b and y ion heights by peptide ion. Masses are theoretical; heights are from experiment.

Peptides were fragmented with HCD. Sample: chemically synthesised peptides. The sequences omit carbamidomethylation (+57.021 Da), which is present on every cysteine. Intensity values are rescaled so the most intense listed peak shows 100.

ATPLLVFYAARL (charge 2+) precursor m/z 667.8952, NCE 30
173.0921=11 = b2,
270.1448=5 = b3,
288.2030=5 = y2,
359.2401=7 = y3,
383.2289=11 = b4,
430.2773=18 = y4,
496.3130=13 = b5,
581.8528=54 = y10^2+,
593.3406=38 = y5,
595.3813=7 = b6,
632.3766=2 = y11^2+,
740.4090=99 = y6,
839.4774=100 = y7,
952.5615=78 = y8,
1065.6455=16 = y9,
1162.6982=28 = y10

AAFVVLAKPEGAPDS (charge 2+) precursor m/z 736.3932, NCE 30
143.0815=5 = b2,
221.0768=3 = y2,
290.1499=83 = b3,
318.1296=100 = y3,
389.1667=3 = y4,
389.2183=61 = b4,
488.2867=32 = b5,
542.2877=1 = y11^2+,
601.3708=18 = b6,
672.2835=46 = y7,
672.4079=11 = b7,
800.3785=26 = y8,
871.4156=38 = y9,
984.4996=43 = y10,
1083.5681=38 = y11,
1154.6569=10 = b12,
1182.6365=8 = y12

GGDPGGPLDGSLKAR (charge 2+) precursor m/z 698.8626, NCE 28
175.1190=2 = y1,
230.0771=1 = b3,
246.1561=2 = y2,
327.1299=1 = b4,
384.1514=2 = b5,
441.1729=6 = b6,
478.7798=3 = y9^2+,
507.2906=6 = y10^2+,
535.8013=3 = y11^2+,
584.3276=100 = y12^2+,
631.3886=11 = y6,
641.8411=3 = y13^2+,
651.3097=2 = b8,
746.4155=5 = y7,
766.3366=3 = b9,
956.5524=10 = y9,
1013.5738=4 = y10,
1070.5953=5 = y11,
1167.6481=2 = y12

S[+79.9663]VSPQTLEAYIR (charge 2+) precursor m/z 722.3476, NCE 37
175.1190=40 = y1,
267.0740=8 = b2,
288.2030=13 = y2,
451.2664=16 = y3,
522.3035=37 = y4,
545.7982=18 = y9^2+,
651.3461=44 = y5,
764.4301=40 = y6,
865.4778=100 = y7,
993.5364=41 = y8,
1090.5891=53 = y9,
1177.6212=9 = y10

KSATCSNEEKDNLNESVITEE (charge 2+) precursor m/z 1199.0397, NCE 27
277.1030=4 = y2,
287.1714=4 = b3,
378.1507=13 = y3,
388.2191=4 = b4,
491.2348=12 = y4,
548.2497=6 = b5,
590.3032=4 = y5,
635.2817=4 = b6,
677.3352=4 = y6,
749.3246=4 = b7,
796.3545=4 = b14^2+,
860.8758=12 = b15^2+,
878.3672=13 = b8,
904.3918=19 = b16^2+,
920.4207=4 = y8,
953.9260=77 = b17^2+,
1007.4099=13 = b9,
1010.4680=100 = b18^2+,
1060.9918=31 = b19^2+,
1125.5132=37 = b20^2+,
1135.5048=8 = b10,
1147.5477=4 = y10,
1250.5317=6 = b11

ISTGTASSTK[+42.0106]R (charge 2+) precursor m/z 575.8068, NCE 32
175.1190=36 = y1,
201.1234=25 = b2,
345.2245=5 = y2,
396.7141=5 = y7^2+,
446.2722=15 = y3,
460.2402=5 = b5,
475.7487=6 = y9^2+,
519.2647=8 = y10^2+,
533.3042=47 = y4,
620.3362=100 = y5,
691.3734=71 = y6,
792.4210=29 = y7,
849.4424=53 = y8,
950.4902=34 = y9,
1037.5222=25 = y10

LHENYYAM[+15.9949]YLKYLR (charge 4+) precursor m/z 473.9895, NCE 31
175.1190=8 = y1,
251.1503=25 = b2,
288.2030=4 = y2,
346.7263=1 = y5^2+,
380.1928=16 = b3,
428.2580=12 = y6^2+,
451.2664=20 = y3,
467.2408=1 = y10^3+,
494.2358=37 = b4,
501.7757=27 = y7^2+,
537.2943=100 = y8^2+,
579.3613=23 = y4,
618.8259=36 = y9^2+,
657.2991=43 = b5,
692.4454=21 = y5,
855.5087=32 = y6,
1002.5441=2 = y7

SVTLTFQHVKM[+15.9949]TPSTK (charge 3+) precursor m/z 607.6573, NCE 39
147.1128=76 = y1,
187.1077=100 = b2,
248.1605=37 = y2,
288.1554=30 = b3,
335.1925=21 = y3,
432.2453=98 = y4,
522.7789=19 = y9^2+,
533.2930=29 = y5,
660.3425=19 = y11^2+,
680.3284=24 = y6,
710.8663=29 = y12^2+,
767.4083=9 = y13^2+,
777.4141=8 = b7,
808.4233=42 = y7,
817.9322=15 = y14^2+,
907.4918=27 = y8,
1044.5507=22 = y9,
1172.6093=7 = y10

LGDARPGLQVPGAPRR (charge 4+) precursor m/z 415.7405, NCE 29
171.1128=4 = b2,
175.1190=4 = y1,
327.1957=23 = y6^2+,
334.1797=1 = b7^2+,
376.7299=3 = y7^2+,
383.2280=2 = y11^3+,
428.2728=2 = y3,
435.2617=1 = y12^3+,
440.7592=2 = y8^2+,
458.9407=74 = y13^3+,
497.2831=27 = y14^3+,
516.2902=100 = y15^3+,
556.3314=2 = y5,
574.3384=9 = y11^2+,
653.3842=15 = y6,
667.3522=4 = b7

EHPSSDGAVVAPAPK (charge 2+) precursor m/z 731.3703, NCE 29
244.1656=23 = y2,
267.1088=92 = b2,
315.2027=2 = y3,
364.1616=2 = b3,
412.2554=20 = y4,
483.2926=15 = y5,
582.3610=7 = y6,
598.3195=34 = y13^2+,
653.2526=2 = b6,
666.8489=6 = y14^2+,
681.4294=4 = y7,
752.4665=2 = y8,
781.3111=2 = b8,
809.4880=10 = y9,
880.3795=5 = b9,
924.5149=5 = y10,
979.4479=3 = b10,
1011.5469=7 = y11,
1050.4851=6 = b11,
1098.5790=8 = y12,
1195.6317=100 = y13,
1218.5750=4 = b13

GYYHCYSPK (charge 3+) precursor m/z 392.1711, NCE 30
147.1128=14 = y1,
221.0921=6 = b2,
244.1656=50 = y2,
331.1976=22 = y3,
396.1789=100 = y6^2+,
477.7105=48 = y7^2+,
494.2609=11 = y4,
559.2422=1 = y8^2+,
654.2916=66 = y5,
791.3505=15 = y6

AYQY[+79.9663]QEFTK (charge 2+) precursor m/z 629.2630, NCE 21
147.1128=6 = y1,
235.1077=27 = b2,
248.1605=9 = y2,
363.1663=15 = b3,
395.2289=7 = y3,
512.2128=100 = y7^2+,
524.2715=5 = y4,
593.7444=35 = y8^2+,
606.1960=8 = b4,
652.3301=11 = y5,
734.2545=4 = b5,
863.2971=4 = b6,
895.3597=49 = y6,
1010.3655=5 = b7,
1023.4183=43 = y7,
1111.4132=4 = b8

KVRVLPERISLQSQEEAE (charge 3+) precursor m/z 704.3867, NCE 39
148.0604=100 = y1,
219.0975=46 = y2,
228.1707=2 = b2,
298.7158=2 = b5^2+,
384.2718=14 = b3,
411.7634=2 = b7^2+,
483.3402=4 = b4,
489.8140=12 = b8^2+,
546.3560=2 = b9^2+,
589.8720=15 = b10^2+,
596.4243=12 = b5,
646.4141=33 = b11^2+,
710.4434=41 = b12^2+,
753.9594=21 = b13^2+,
817.9886=33 = b14^2+,
822.5196=7 = b7,
882.5099=39 = b15^2+,
947.0312=28 = b16^2+,
982.5498=4 = b17^2+